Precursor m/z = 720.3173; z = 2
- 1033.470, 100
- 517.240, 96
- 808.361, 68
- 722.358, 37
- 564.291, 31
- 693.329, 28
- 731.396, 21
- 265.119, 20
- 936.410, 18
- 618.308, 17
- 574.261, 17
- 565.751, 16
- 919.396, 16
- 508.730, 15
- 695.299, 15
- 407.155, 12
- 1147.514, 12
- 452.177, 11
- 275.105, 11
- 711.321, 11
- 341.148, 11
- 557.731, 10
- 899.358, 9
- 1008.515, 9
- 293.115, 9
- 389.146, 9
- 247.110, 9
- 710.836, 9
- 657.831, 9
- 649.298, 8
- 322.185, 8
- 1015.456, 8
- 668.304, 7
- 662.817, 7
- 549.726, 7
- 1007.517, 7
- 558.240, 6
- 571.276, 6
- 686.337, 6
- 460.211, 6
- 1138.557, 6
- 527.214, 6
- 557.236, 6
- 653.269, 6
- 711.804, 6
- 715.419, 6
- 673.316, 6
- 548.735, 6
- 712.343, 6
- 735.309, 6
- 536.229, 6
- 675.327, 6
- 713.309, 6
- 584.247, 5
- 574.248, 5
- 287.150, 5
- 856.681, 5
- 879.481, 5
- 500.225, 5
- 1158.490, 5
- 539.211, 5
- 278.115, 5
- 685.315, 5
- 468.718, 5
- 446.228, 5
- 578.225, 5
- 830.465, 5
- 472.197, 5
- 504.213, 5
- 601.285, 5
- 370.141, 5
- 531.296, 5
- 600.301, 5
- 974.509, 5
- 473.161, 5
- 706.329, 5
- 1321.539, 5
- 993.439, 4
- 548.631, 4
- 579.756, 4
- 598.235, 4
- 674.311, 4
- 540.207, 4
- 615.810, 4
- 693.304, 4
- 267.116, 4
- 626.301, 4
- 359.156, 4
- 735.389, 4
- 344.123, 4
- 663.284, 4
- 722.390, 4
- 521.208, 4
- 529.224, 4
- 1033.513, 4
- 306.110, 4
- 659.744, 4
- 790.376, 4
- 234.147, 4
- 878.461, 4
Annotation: none
Peptide candidates: unidentified
Measured neutral mass: 1438.620 Da

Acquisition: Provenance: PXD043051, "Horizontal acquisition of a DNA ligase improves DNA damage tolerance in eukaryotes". This one is from Adineta vaga. Conditions of this sample: material: whole animal soluble protein extract. enzyme=trypsin. Recorded on timsTOF Pro.